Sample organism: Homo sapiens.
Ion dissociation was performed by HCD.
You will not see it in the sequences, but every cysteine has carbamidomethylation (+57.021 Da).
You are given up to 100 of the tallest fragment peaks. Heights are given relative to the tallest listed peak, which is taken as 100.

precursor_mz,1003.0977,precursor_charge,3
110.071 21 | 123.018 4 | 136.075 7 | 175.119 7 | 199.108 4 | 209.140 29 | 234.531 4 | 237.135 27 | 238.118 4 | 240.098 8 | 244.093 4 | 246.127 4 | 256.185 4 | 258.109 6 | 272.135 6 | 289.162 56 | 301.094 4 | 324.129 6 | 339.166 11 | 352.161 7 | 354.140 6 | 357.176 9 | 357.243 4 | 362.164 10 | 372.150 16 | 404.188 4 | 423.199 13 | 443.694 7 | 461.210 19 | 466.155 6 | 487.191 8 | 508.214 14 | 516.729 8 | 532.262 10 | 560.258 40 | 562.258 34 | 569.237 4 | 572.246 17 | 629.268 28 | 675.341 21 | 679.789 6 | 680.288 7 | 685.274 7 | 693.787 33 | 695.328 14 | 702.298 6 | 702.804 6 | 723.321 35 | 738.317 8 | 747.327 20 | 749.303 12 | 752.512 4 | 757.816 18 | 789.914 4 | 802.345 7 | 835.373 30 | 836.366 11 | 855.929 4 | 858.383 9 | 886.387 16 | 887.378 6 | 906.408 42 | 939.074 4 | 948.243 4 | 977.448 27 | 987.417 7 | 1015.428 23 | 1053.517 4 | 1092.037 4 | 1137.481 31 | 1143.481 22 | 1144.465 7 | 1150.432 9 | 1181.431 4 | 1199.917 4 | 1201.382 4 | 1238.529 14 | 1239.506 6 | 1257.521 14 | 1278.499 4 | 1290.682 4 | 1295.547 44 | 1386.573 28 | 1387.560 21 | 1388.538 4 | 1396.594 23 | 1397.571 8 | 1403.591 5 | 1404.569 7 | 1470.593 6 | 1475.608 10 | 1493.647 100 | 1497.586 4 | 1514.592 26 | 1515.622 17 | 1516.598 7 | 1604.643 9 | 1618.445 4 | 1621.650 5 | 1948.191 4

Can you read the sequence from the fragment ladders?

With a charge of 3+, the precursor at m/z 1003.0977 amounts to 3006.271 Da as a neutral molecule.

Starting from water plus a proton (19.018), the y series reads from the C-terminus:
y1 175.119: +156.101 = R
y2 289.162: +114.043 = N
y3 404.188: +115.026 = D
y4 461.210: +57.022 = G
y5 562.258: +101.048 = T
y6 675.341: +113.083 = L/I
y7 835.373: +160.032 = C(+57.02)
y8 906.408: +71.035 = A
y9 977.448: +71.040 = A
y10 1137.481: +160.033 = C(+57.02)
y11 1238.529: +101.048 = T
y12 1295.547: +57.018 = G
y13 1396.594: +101.047 = T
y14 1493.647: +97.053 = P
Last y ion to MH+: 1513.63 = a stretch of undetermined residues

b series, read from the N-terminus, starting from a proton (1.007):
b2 237.135: +236.128 = possibly H + V (order not shown)
b3 352.161: +115.026 = D
b4 423.199: +71.038 = A
b5 560.258: +137.059 = H
b6 723.321: +163.063 = Y
b7 886.387: +163.066 = Y
b8 1015.428: +129.041 = E
b9 1143.481: +128.053 = Q
b10 1257.521: +114.040 = N
b11 1386.573: +129.052 = E

b 1386.573 plus y 1493.647 differs from the neutral mass plus two protons by 128.07 = Q

So far the sequence reads [236.128]DAHYYEQNEQPTGTCAACLTGDNR, with masses in place of the unread parts. L is written for L/I.

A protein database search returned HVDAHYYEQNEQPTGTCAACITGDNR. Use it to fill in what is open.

The gap of 236.128 is HV, calculated 236.127.
The whole peptide comes to 3006.262 Da, against 3006.271 measured.

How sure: 99%
Assigned peaks: [(175.119, "y1+"), (289.162, "y2+"), (404.188, "y3+"), (461.210, "y4+"), (562.258, "y5+"), (675.341, "y6+"), (835.373, "y7+"), (906.408, "y8+"), (977.448, "y9+"), (1137.481, "y10+"), (569.237, "y10++"), (1238.529, "y11+"), (1295.547, "y12+"), (1396.594, "y13+"), (1493.647, "y14+"), (747.327, "y14++"), (237.135, "b2+"), (352.161, "b3+"), (423.199, "b4+"), (560.258, "b5+"), (723.321, "b6+"), (362.164, "b6++"), (886.387, "b7+"), (443.694, "b7++"), (1015.428, "b8+"), (508.214, "b8++"), (1143.481, "b9+"), (572.246, "b9++"), (1257.521, "b10+"), (629.268, "b10++"), (1386.573, "b11+"), (693.787, "b11++"), (757.816, "b12++"), (272.135, "y2-NH3+"), (738.317, "y14-H2O++"), (802.345, "y15-H2O++"), (1239.506, "b10-H2O+"), (685.274, "b11-NH3++"), (749.303, "b12-NH3++"), (209.140, "a2+"), (532.262, "a5+"), (695.328, "a6+"), (199.108, "internal-PT"), (240.098, "internal-EQ-H2O"), (244.093, "internal-NE"), (258.109, "internal-EQ"), (324.129, "internal-DAH"), (354.140, "internal-EQN-H2O"), (357.176, "internal-PTGT"), (372.150, "internal-EQN"), (487.191, "internal-DAHY"), (110.071, "imm H"), (136.075, "imm Y")]